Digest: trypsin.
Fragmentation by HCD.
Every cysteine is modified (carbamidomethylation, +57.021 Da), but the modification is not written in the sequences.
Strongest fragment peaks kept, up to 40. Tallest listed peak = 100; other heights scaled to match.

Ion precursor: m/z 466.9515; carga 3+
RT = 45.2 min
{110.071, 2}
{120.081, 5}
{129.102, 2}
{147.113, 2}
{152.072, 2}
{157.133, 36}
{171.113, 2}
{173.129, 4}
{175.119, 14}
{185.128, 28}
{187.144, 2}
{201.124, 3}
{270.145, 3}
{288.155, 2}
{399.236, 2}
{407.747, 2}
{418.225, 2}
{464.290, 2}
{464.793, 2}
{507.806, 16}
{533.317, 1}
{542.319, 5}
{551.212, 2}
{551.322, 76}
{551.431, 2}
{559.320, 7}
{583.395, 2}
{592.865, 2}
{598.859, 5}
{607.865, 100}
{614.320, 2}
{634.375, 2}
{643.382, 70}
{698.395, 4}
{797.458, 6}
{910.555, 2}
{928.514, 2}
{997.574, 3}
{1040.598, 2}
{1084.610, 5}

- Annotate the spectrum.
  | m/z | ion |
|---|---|
| 157.133 | a_2 |
| 173.129 | IS-CO internal |
| 175.119 | y_1 |
| 185.128 | b_2 |
| 201.124 | IS internal |
| 270.145 | ISS-H2O internal |
| 288.155 | ISS internal |
| 399.236 | y_7-NH3 2+ |
| 407.747 | y_7 2+ |
| 464.290 | y_8 2+ |
| 464.793 | y_8 2+ isotope |
| 507.806 | y_9 2+ |
| 542.319 | y_10-H2O 2+ |
| 551.322 | y_10 2+ |
| 559.320 | y_5 |
| 598.859 | y_11-H2O 2+ |
| 607.865 | y_11 2+ |
| 634.375 | y_12-H2O 2+ |
| 643.382 | y_12 2+ |
| 698.395 | y_6-NH3 |
| 797.458 | y_7-NH3 |
| 997.574 | y_9-NH3 |
| 1084.610 | y_10-NH3 |

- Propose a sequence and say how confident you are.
  LAISSIVRPSSIR (confidence 99%)

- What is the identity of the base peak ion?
  m/z 607.865 is assigned as y_11 2+, that is, the last 11 residues (ISSIVRPSSIR), charge 2+.

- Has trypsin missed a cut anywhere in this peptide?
  No missed cleavages.